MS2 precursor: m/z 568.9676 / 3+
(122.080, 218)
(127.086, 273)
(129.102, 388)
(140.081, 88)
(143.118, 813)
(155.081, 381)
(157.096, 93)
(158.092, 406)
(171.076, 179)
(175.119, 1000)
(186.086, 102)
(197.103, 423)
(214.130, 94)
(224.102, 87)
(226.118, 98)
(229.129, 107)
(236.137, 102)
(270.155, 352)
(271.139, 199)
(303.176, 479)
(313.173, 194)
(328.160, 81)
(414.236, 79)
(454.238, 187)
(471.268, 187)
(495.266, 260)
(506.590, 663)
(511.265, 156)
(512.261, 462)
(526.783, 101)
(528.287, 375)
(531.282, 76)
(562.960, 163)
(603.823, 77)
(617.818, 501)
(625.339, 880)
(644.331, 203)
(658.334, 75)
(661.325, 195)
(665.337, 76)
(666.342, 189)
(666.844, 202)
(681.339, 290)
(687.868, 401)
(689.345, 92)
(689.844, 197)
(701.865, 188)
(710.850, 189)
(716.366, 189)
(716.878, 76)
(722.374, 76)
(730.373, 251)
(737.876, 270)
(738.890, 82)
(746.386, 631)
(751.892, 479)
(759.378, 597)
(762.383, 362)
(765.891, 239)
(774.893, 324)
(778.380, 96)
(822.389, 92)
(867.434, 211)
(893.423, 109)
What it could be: {"GLP(+15.99)GERGRP(+15.99)GAPGPAGAR": 0.35}
Assigned peaks:
(122.080, 218) none
(127.086, 273) int PG-CO
(129.102, 388) none
(140.081, 88) none
(143.118, 813) a2+
(155.081, 381) int PG
(157.096, 93) none
(158.092, 406) y1-NH3+
(171.076, 179) int P(+15.99)G
(175.119, 1000) y1+
(186.086, 102) none
(197.103, 423) none
(214.130, 94) int RG
(224.102, 87) none
(226.118, 98) int GAP
(229.129, 107) y2-NH3+
(236.137, 102) y5++
(270.155, 352) int RP(+15.99)
(271.139, 199) none
(303.176, 479) y3+
(313.173, 194) y7++
(328.160, 81) none
(414.236, 79) none
(454.238, 187) y5-NH3+
(471.268, 187) y5+
(495.266, 260) none
(506.590, 663) none
(511.265, 156) y6-NH3+
(512.261, 462) none
(526.783, 101) none
(528.287, 375) y6+
(531.282, 76) none
(562.960, 163) prec-H2O+++
(603.823, 77) none
(617.818, 501) b13++
(625.339, 880) y7+
(644.331, 203) none
(658.334, 75) none
(661.325, 195) none
(665.337, 76) b7-H2O+
(666.342, 189) b14++
(666.844, 202) b14++ M+1
(681.339, 290) none
(687.868, 401) none
(689.345, 92) none
(689.844, 197) none
(701.865, 188) b15++
(710.850, 189) none
(716.366, 189) none
(716.878, 76) none
(722.374, 76) none
(730.373, 251) b16++
(737.876, 270) none
(738.890, 82) none
(746.386, 631) none
(751.892, 479) none
(759.378, 597) y16-NH3++
(762.383, 362) none
(765.891, 239) b17++
(774.893, 324) none
(778.380, 96) none
(822.389, 92) none
(867.434, 211) none
(893.423, 109) none

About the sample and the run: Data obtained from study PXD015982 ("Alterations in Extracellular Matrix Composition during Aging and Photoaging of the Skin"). Species of origin: Homo sapiens. Protease used: trypsin. Spectra from LTQ Orbitrap Velos.